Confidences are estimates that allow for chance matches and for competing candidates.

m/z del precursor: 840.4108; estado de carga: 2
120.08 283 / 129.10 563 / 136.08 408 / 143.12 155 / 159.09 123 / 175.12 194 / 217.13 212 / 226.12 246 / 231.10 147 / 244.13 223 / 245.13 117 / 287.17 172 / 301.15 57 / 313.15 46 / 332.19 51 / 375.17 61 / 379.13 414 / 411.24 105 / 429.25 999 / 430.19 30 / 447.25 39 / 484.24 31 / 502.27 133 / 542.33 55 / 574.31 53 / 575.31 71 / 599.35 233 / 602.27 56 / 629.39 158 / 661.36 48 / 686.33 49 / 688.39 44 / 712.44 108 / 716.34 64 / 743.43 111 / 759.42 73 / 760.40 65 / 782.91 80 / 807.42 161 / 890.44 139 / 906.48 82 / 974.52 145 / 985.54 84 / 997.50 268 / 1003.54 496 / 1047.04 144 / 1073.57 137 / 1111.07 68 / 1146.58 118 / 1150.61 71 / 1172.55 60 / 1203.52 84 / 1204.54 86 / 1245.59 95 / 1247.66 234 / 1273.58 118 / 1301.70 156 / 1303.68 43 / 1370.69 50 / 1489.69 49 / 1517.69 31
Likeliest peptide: KDCEVVM(ox)M(ox)IGLPGAGK
Reliability: probable
Mods: oxidation on M7 and oxidation on M8
Molecular formula: C70H122N18O23S3
Monoisotopic mass: 1678.8092 Da
Explained intensity: 28%
Bond coverage: 6 of 15
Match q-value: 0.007
Measured neutral mass: 1678.807 Da
Ions assigned:
| m/z | ion |
|---|---|
| 332.19 | y4 |
| 429.25 | y5 |
| 542.33 | y6 |
| 599.35 | y7 |
| 712.44 | y8 |
| 244.13 | b2 |
| 129.10 | y1-H2O |
| 226.12 | b2-H2O |
Probable second peptide in the scan: VWEDRPSSAGSTPFPYNPLIMR, 3+, precursor 840.75. Ions: y1 175.12, y5 629.39, b5 686.33, y7 906.48, y8 1003.54, y9 1150.61, y10 1247.66, b12 1273.58, b14 1517.69

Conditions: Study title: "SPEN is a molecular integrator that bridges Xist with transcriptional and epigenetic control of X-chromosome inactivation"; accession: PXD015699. This one is from Mus musculus. Experimental condition: material: nuclear extract; extract: GFP-trap immunoprecipitate. Peptides were generated by digestion with trypsin. The measurements used Q Exactive HF-X as the mass spectrometer and HCD for fragmentation.